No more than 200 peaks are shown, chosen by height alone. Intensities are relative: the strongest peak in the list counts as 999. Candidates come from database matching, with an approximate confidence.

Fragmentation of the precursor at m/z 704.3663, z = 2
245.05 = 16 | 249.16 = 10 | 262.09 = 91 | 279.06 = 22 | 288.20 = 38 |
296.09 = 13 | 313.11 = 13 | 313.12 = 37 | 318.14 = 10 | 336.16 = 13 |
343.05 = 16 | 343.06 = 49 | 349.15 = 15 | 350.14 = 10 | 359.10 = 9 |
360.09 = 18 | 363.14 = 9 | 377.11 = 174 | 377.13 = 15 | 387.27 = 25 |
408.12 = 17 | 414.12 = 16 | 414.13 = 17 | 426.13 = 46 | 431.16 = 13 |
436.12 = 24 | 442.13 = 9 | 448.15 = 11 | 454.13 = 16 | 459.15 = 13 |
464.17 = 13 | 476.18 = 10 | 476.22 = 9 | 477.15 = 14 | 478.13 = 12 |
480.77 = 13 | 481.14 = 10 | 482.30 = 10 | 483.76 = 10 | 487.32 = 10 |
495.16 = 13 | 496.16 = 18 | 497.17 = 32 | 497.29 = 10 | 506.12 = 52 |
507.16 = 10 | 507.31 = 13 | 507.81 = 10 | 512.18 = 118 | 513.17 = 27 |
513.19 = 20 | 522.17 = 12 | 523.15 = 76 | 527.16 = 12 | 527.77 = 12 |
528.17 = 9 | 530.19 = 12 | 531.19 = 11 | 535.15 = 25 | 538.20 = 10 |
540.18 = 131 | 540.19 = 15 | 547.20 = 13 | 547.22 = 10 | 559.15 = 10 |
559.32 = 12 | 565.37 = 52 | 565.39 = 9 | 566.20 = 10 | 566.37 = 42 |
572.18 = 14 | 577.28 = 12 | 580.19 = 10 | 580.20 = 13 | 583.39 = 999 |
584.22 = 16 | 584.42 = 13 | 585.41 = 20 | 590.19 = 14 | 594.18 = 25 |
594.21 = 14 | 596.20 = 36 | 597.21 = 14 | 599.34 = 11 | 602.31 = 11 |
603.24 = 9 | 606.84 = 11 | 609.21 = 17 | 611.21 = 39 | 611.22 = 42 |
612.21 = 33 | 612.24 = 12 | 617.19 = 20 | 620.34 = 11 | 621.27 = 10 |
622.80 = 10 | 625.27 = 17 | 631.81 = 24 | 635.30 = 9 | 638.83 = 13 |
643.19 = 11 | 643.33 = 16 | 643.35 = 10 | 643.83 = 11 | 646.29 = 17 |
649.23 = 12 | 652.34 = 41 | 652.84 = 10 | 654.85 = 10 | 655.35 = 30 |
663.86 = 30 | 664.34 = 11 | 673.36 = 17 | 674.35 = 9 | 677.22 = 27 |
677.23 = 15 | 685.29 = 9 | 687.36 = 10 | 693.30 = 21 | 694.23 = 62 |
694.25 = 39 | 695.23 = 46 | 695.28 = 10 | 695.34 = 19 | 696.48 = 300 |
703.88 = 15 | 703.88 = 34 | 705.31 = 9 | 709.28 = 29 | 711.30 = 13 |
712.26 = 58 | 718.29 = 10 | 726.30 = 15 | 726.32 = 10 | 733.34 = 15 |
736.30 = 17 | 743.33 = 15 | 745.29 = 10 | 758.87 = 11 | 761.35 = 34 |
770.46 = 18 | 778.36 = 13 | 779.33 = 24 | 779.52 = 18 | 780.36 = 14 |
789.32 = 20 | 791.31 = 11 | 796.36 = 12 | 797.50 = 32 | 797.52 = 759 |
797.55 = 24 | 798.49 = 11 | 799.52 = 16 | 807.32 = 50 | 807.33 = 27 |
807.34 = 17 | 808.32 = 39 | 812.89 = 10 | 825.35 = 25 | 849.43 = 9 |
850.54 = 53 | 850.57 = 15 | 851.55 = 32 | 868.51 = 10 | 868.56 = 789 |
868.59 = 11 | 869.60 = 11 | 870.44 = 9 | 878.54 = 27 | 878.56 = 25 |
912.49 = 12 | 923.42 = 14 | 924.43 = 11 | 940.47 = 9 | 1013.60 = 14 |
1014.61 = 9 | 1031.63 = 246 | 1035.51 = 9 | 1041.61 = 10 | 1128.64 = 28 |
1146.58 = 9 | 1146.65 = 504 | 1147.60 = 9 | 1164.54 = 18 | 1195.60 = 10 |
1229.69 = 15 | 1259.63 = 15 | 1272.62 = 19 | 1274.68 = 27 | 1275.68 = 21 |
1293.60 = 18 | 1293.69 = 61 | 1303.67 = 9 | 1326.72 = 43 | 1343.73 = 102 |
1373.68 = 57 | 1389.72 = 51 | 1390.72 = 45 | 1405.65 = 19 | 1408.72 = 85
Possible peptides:
1. NM(+15.99)DYATLPVVLR (99%)
Order taken from the database: P8-V9, L11-R12
Matched peaks:
- 245.05: b2-NH3
- 262.09: b2
- 288.20: y2
- 313.12: b3-CH4SO
- 336.16: internal-YAT
- 359.10: b3-H2O
- 360.09: b3-NH3
- 377.11: b3
- 387.27: y3
- 426.13: internal-M(+15.99)DY
- 497.17: internal-M(+15.99)DYA
- 507.31: y9-H2O 2+
- 507.81: y9-H2O 2+ isotope
- 512.18: a4
- 522.17: b4-H2O
- 523.15: b4-NH3
- 540.18: b4
- 547.22: b5-CH4SO
- 583.39: y5
- 594.18: b5-NH3
- 611.21: b5
- 638.83: y11-NH3 2+
- 694.25: b6-H2O
- 696.48: y6
- 712.26: b6
- 761.35: b7-CH4SO
- 779.52: y7-H2O
- 797.52: y7
- 807.33: b7-H2O
- 825.35: b7
- 850.54: y8-H2O
- 851.55: y8-H2O isotope
- 868.56: y8
- 1013.60: y9-H2O
- 1014.61: y9-H2O isotope
- 1031.63: y9
- 1128.64: y10-H2O
- 1146.65: y10
- 1229.69: y11-CH4SO
- 1293.69: y11

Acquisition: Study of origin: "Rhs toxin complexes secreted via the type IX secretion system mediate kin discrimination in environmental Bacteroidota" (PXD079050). The analysed material came from Chryseobacterium nematophagum. Sample conditions: material: culture supernatant (secreted proteins); genotype: wild type; time: overnight culture; extract: TCA precipitation. The peptides result from digestion with trypsin. Acquisition instrument: timsTOF HT.